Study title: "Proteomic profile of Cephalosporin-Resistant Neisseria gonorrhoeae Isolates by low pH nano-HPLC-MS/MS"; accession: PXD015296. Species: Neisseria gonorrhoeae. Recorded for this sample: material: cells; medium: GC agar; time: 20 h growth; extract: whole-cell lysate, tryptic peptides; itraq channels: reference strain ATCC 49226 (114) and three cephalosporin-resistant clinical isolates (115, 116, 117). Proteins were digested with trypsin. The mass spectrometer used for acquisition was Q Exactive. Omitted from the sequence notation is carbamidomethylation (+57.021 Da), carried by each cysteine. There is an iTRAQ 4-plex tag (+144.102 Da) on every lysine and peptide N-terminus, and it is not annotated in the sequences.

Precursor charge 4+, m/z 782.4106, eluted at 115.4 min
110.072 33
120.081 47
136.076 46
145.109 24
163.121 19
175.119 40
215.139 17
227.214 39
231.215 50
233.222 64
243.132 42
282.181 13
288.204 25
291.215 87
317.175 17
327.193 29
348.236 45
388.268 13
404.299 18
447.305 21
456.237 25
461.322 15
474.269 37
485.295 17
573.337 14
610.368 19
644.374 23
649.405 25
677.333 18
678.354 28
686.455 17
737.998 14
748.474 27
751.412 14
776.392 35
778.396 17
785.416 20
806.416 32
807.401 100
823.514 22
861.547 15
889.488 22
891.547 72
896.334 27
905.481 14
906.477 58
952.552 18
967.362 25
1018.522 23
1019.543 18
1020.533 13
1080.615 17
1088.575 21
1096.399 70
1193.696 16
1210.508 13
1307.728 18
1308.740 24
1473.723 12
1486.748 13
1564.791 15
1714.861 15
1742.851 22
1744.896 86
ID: LTN[+0.9840]GFEVISYIGGEGHNLQEHSVVLIR
P(correct): 98%
Modifications: deamidation on N3
Chemical formula: C137[13C]3H220N37[15N]O43
Calculated mass: 3125.6267 Da
Error: -4.3 ppm
Matched intensity: 38%
Bonds covered: 15 of 26
Taxon: Neisseria gonorrhoeae
Observed mass: 3125.613 Da
Matched peaks:
y1	175.12
y2	288.20
y6	686.46
y7	823.51
y8	952.55
y9	1080.62
y10	1193.70
y11	1307.73
y13²⁺	751.41
y16	1744.90
b3	474.27
b5	678.35
b6	807.40
b7	906.48
b8	1019.54
b9-H2O	1088.58
immonium H	110.07
immonium F	120.08
immonium Y	136.08
cleaved tag	145.11
y11 13C	1308.74